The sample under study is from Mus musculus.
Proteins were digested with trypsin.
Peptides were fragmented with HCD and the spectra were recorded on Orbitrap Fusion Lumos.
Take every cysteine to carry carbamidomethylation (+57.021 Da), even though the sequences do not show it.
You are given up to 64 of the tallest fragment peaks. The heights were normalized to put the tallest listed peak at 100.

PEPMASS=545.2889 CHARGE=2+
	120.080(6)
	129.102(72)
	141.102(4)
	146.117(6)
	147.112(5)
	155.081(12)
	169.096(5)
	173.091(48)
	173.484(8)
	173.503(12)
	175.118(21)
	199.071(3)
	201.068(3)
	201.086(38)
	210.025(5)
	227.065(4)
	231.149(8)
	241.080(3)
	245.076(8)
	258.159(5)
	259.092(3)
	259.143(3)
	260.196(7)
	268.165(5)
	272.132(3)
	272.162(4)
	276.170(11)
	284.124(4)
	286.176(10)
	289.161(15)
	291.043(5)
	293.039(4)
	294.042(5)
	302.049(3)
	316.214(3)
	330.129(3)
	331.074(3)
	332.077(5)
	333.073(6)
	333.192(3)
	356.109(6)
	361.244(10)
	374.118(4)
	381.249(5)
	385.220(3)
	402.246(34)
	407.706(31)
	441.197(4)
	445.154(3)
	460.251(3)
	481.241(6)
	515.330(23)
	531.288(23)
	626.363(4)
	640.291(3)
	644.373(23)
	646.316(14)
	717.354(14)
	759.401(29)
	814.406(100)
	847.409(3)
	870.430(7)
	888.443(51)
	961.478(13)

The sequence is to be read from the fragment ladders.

Taking the precursor at m/z 545.2889 with its charge of 2+, we get a neutral mass of 1088.563 Da.

y series, read from the C-terminus, beginning at water plus a proton (19.018):
y1 175.118: +156.100 = R
y? 460.251: +285.133 = a gap that fits E + R, or V + W (order open)
y? 531.288: +71.037 = A
y? 646.316: +115.028 = D
y? 717.354: +71.038 = A
y? 814.406: +97.052 = P
y? 961.478: +147.072 = F
The last y ion falls 128.09 short of MH+, which corresponds to K

These singly charged ions give only part of the sequence: KFPADA[gap 285.133]R.

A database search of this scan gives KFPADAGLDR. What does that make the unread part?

285.133 Da is GLD, whose residues add up to 285.132.
Whole peptide: calculated 1088.561 Da, measured 1088.563.

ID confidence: 0.99
Peak identities:
ion	m/z
imm. F	120.080
y1	175.118
b2-H2O	258.159
b2-NH3	259.143
y2-H2O	272.132
b2	276.170
int. PAD	284.124
y3-H2O	385.220
y8^2+	407.706
y4	460.251
y9^2+	481.241
y5	531.288
y6	646.316
y7	717.354
y8	814.406
y9	961.478